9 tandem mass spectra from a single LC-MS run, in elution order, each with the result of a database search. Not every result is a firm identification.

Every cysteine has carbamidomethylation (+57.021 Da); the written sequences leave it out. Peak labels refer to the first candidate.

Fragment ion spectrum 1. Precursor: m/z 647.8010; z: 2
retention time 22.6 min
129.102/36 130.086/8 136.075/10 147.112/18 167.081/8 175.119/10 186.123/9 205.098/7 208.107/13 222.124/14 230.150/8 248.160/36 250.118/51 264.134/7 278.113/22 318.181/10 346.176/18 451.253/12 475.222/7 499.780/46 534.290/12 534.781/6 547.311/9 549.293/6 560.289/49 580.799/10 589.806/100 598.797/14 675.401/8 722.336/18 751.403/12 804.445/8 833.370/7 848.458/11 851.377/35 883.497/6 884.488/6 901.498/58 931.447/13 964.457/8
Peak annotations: 129.102 is y1-H2O, 130.086 is y1-NH3, 147.112 is y1, 230.150 is y2-H2O, 248.160 is y2, 451.253 is y8^2, 499.780 is y9^2, 534.290 is y10-H3PO4^2, 675.401 is y6, 804.445 is y7, 901.498 is y8
Peptide candidates:
#1 (+42.01)-SS(+79.97)PPEGKLETK, probability 95%
Elemental formula: C52H88N13O23P; Monoisotopic mass: 1293.5854 Da; Precursor error: +1.6 ppm; Species: Mus musculus

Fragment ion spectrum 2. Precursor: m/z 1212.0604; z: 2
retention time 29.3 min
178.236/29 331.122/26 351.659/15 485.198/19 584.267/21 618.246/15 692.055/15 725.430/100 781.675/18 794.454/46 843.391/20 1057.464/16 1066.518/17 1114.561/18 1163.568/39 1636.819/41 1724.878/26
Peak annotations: 331.122 is b3, 485.198 is b5-H2O, 584.267 is b6-H2O, 725.430 is y7, 794.454 is y8-H3PO4, 843.391 is b9, 1636.819 is y16-H3PO4
Peptide candidates:
#1 SQDATVSPGSEQSEKS(+79.97)PGPIVSR, probability 60%

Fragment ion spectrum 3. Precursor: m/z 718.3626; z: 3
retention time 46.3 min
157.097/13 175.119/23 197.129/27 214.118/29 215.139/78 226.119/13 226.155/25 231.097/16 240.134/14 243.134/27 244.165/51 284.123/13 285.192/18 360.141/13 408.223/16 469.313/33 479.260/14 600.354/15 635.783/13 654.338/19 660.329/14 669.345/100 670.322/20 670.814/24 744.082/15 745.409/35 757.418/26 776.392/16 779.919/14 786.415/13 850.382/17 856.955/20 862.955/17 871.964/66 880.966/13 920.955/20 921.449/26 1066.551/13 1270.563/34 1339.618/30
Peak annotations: 157.097 is b2, 175.119 is y1, 214.118 is b3, 479.260 is b6-H2O, 745.409 is y14^2, 757.418 is y7, 779.919 is y15-H3PO4^2, 871.964 is y17-H3PO4^2, 920.955 is y17^2, 921.449 is y17^2 13C, 1066.551 is y10
Peptide candidates:
#1 GVGVPSS(+79.97)PVRAPPDSPTTPVR, probability 90%
Elemental formula: C90H150N27O32P; Monoisotopic mass: 2152.0678 Da; Precursor error: -0.8 ppm; Species: Mus musculus

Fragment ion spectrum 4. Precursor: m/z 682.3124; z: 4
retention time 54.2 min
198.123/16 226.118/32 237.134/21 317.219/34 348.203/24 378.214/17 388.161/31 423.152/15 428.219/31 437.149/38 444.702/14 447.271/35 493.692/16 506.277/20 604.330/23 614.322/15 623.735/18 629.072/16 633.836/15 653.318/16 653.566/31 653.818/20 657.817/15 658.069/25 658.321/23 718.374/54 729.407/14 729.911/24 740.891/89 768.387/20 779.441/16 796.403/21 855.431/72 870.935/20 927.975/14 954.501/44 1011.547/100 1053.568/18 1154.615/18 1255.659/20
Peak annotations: 198.123 is b2-H3PO4, 226.118 is internal PQ, 237.134 is internal VH, 317.219 is y3, 388.161 is b7-H3PO4^2, 428.219 is y8^2, 437.149 is b7^2, 444.702 is b8-H3PO4^2, 493.692 is b8^2, 604.330 is y6, 623.735 is b10^2, 657.817 is parent-H3PO4^4, 658.069 is parent-H3PO4^4 13C, 658.321 is parent-H3PO4^4 13C2, 718.374 is y7, 740.891 is y14^2, 796.403 is y15-H2O^2, 855.431 is y8, 870.935 is y16^2, 954.501 is y9, 1053.568 is y10, 1154.615 is y11, 1255.659 is y12
Peptide candidates:
#1 KS(+79.97)SS(+79.97)SVHLMEPQTTVVHNATDGIK, probability 25%
#2 KS(+79.97)S(+79.97)SSVHLMEPQTTVVHNATDGIK, probability 25%
#3 KS(+79.97)SSS(+79.97)VHLMEPQTTVVHNATDGIK, probability 20%
#4 KSSS(+79.97)S(+79.97)VHLMEPQTTVVHNATDGIK, probability 10%

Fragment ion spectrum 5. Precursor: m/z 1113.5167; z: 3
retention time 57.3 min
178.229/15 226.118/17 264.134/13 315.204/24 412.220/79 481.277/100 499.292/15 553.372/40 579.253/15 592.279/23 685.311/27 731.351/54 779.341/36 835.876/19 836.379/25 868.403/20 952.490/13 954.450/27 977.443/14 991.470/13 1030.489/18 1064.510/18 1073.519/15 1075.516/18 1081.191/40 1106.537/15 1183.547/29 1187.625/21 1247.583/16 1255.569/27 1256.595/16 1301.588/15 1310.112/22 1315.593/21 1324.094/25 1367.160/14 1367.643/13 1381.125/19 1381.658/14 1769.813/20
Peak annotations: 315.204 is y3, 481.277 is y5-H3PO4, 579.253 is y5, 592.279 is b10^2, 685.311 is b12^2, 731.351 is b6, 779.341 is b14^2, 835.876 is b15^2, 836.379 is b15^2 13C, 868.403 is b7, 1183.547 is b10, 1255.569 is b23^2, 1315.593 is b24-NH3^2, 1324.094 is b24^2, 1769.813 is b16
Peptide candidates:
#1 RPFTNDHSLDEGMGLVHSNTATEHIPS(+79.97)PAK, probability 90%
Elemental formula: C139H217N42O50PS; Monoisotopic mass: 3337.5187 Da; Precursor error: +2.9 ppm; Species: Mus musculus

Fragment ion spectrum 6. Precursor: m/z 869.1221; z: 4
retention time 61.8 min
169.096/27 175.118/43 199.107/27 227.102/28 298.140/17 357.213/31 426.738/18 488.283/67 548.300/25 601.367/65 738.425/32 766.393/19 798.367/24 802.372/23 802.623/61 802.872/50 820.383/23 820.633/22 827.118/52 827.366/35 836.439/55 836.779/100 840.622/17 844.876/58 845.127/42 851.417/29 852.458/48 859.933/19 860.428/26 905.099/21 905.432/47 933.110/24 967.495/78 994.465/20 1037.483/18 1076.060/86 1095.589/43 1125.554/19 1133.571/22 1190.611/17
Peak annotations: 169.096 is b2, 175.118 is y1, 298.140 is b3, 357.213 is internal LKD, 426.738 is y7^2, 488.283 is y4, 548.300 is y9^2, 601.367 is y5, 738.425 is y6, 766.393 is y19^3, 905.099 is y23^3, 905.432 is y23^3 13C, 967.495 is y8, 1076.060 is y18-H2O^2, 1095.589 is y9
Peptide candidates:
#1 APES(+79.97)DT(+79.97)GDEDQDQERDAVFLKDNHLAIER, probability 90%
Elemental formula: C137H215N41O61P2; Monoisotopic mass: 3472.4457 Da; Precursor error: +3.9 ppm; Species: Mus musculus

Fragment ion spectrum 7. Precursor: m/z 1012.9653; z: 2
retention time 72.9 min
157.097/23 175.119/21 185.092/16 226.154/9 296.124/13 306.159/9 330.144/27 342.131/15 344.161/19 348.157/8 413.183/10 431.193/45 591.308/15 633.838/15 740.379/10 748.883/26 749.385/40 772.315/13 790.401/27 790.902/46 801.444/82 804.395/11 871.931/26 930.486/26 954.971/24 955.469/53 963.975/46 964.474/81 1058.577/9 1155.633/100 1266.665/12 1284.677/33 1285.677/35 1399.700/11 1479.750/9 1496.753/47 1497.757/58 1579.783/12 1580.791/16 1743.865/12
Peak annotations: 157.097 is a2, 175.119 is y1, 185.092 is b2, 226.154 is internal PK, 306.159 is y2, 330.144 is b3-H2O, 342.131 is internal PDE, 348.157 is b3, 431.193 is b4-H3PO4, 591.308 is y4, 633.838 is y10-H2O^2, 748.883 is y12^2, 749.385 is y12^2 13C, 772.315 is b7-H3PO4, 790.401 is y13-H3PO4^2, 790.902 is y13-H3PO4^2 13C, 801.444 is y6, 871.931 is y14-H3PO4^2, 930.486 is y7, 963.975 is parent-H3PO4^2, 964.474 is parent-H3PO4^2 13C, 1058.577 is y8, 1155.633 is y9, 1266.665 is y10-H2O, 1284.677 is y10, 1285.677 is y10 13C, 1399.700 is y11, 1496.753 is y12, 1497.757 is y12 13C, 1579.783 is y13-H3PO4, 1580.791 is y13-H3PO4 13C
Peptide candidates:
#1 SPYT(+79.97)PDEPKEPIWVMR, probability 99%
Elemental formula: C89H134N21O29PS; Monoisotopic mass: 2023.9115 Da; Precursor error: +2.3 ppm; Species: Mus musculus

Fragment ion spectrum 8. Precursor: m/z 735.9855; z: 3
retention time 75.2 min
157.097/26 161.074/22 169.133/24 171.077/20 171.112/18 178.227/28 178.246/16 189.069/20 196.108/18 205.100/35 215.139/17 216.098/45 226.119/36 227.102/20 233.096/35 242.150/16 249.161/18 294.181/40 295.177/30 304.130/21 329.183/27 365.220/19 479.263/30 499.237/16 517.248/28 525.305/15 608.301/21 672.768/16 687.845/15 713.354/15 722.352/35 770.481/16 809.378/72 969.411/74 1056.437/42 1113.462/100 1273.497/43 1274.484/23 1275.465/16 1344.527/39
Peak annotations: 161.074 is a2, 189.069 is b2, 205.100 is internal TM-CO, 215.139 is internal IT, 216.098 is internal SQ, 233.096 is internal TM, 242.150 is internal QL, 294.181 is y2, 304.130 is internal TMA, 329.183 is internal SQL, 365.220 is y3, 479.263 is y4, 499.237 is b5-H2O, 517.248 is b5, 608.301 is y5, 672.768 is y12^2, 713.354 is b7-H2O, 722.352 is y6, 809.378 is y7, 969.411 is y8, 1056.437 is y9, 1113.462 is y10, 1273.497 is y11, 1344.527 is y12
Peptide candidates:
#1 GMSQLITMACGSCSNENAFK, probability 99%
Elemental formula: C88H144N26O32S4; Monoisotopic mass: 2204.9323 Da; Precursor error: +1.1 ppm; Species: Mus musculus

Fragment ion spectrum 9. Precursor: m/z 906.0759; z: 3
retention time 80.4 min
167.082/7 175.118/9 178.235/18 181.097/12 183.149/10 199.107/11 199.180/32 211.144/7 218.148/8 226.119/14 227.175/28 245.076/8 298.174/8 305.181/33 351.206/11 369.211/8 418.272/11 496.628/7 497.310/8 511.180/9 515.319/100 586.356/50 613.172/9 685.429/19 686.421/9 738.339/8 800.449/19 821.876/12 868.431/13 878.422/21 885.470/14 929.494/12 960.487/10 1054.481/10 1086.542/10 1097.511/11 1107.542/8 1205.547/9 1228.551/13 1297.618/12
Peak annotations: 181.097 is internal PT-H2O, 183.149 is internal PL-CO, 199.107 is internal PT, 199.180 is a2, 211.144 is internal PL, 218.148 is y2, 227.175 is b2, 245.076 is internal DE, 298.174 is internal PLS, 305.181 is y3, 369.211 is internal APLS, 418.272 is y4, 497.310 is y5-H2O, 515.319 is y5, 586.356 is y6, 685.429 is y7, 800.449 is y8, 868.431 is b9-NH3, 885.470 is b9, 929.494 is y9
Peptide candidates:
#1 LILTDNGSAPTFCS(+79.97)DDEDVAPLSAK, probability 80%
#2 LILTDNGSAPT(+79.97)FCSDDEDVAPLSAK, probability 5%
Species: Mus musculus

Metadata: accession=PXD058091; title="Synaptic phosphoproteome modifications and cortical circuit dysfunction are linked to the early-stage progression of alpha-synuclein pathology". Taxonomy: Mus musculus. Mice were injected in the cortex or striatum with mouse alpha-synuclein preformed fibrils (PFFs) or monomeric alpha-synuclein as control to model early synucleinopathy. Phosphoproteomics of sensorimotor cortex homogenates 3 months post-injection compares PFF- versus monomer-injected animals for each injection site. Cortex homogenized in ammonium bicarbonate with inhibitors, acetone precipitated, reduced/alkylated (iodoethanol), barocycler trypsin digestion, C18 desalting, PolyMAC phosphopeptide enrichment; nanoLC C18 160-min gradient, Orbitrap Fusion Lumos DDA HCD. Experimental condition: strain: C57; material: sensorimotor cortex homogenate; treatment: alpha-synuclein preformed fibrils; time: 3 months post-injection; extract: phosphopeptide enrichment (PolyMAC). Cleaved with trypsin. Tandem mass spectra were obtained on Orbitrap Fusion Lumos by means of HCD fragmentation.